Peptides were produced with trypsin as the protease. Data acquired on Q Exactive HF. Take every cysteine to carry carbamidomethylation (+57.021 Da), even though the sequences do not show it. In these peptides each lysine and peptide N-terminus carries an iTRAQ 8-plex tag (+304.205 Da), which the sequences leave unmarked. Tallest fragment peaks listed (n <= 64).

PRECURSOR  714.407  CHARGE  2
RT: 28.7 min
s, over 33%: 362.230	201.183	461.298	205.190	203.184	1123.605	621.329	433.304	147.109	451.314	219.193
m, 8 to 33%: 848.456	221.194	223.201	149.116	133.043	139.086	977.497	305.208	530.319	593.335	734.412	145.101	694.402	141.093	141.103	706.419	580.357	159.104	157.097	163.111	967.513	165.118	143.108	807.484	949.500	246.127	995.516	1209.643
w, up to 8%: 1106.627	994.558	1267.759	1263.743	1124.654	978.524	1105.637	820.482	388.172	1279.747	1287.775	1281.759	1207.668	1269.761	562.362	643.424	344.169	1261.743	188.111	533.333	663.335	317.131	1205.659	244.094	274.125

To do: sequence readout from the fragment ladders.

The uncharged mass of the precursor at m/z 714.407 (2+) is 1426.799 Da.

y-ion series, C-terminus onward, starting at 19.018 (water plus a proton):
y1 451.314: +432.296 = K(+304.21)
y2 580.357: +129.043 = E
y3 694.402: +114.045 = N
y4 807.484: +113.082 = L/I
y5 967.513: +160.029 = C(+57.02)
Intact peptide (MH+) less the final y ion: 460.29 = a mass that would fit R, or G + V, after taking off the terminal +304.21

b series | from N-terminus | start H+ (1.007):
b1 362.230: +361.223 = G with the terminal +304.21
b2 461.298: +99.068 = V
b3 621.329: +160.031 = C(+57.02)
b4 734.412: +113.083 = L/I
b5 848.456: +114.044 = N
b6 977.497: +129.041 = E
Between the last b ion and the whole peptide (MH+ - H2O): 432.30 = K(+304.21)

The peptide that matches is GVCLNEK, with a calculated mass of 1426.806 Da. The mass differences alone cannot distinguish L from I.

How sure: 0.99
Ions assigned: 362.230 b1+, 461.298 b2+, 621.329 b3+, 433.304 a2+, 451.314 y1+, 848.456 b5+, 133.043 imm C(cam), 977.497 b6+, 305.208 whole tag, 593.335 a3+, 734.412 b4+, 694.402 y3+, 706.419 a4+, 580.357 y2+, 967.513 y5+, 807.484 y4+, 949.500 y5-H2O+